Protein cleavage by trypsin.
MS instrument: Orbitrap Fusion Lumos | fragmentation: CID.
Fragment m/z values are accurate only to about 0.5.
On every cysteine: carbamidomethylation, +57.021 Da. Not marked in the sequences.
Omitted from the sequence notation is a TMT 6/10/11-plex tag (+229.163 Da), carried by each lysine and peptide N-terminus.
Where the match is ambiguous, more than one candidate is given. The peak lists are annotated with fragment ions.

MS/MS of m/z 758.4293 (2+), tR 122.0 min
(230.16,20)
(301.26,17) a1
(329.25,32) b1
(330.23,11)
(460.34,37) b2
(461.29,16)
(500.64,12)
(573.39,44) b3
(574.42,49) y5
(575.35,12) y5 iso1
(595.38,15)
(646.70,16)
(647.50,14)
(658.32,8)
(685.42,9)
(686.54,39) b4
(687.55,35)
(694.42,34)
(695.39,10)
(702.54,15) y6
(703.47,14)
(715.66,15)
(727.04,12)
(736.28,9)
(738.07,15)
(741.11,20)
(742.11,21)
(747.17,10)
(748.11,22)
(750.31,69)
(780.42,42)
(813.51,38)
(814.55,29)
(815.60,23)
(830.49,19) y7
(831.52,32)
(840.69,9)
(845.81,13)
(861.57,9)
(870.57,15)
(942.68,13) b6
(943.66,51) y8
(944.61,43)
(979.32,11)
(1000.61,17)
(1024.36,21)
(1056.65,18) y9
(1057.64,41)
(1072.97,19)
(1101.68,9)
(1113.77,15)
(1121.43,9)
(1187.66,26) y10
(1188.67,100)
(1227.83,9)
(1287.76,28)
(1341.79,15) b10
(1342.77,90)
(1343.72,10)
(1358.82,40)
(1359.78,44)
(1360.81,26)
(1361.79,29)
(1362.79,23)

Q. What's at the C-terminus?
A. Arginine, i.e. R.

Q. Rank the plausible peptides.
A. {"VMLLQQGLNDR": "firm"}

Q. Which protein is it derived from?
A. Condensin complex subunit 3 (NCAPG, Q9BPX3), residues 247 to 257.

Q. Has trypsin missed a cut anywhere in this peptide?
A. None were missed.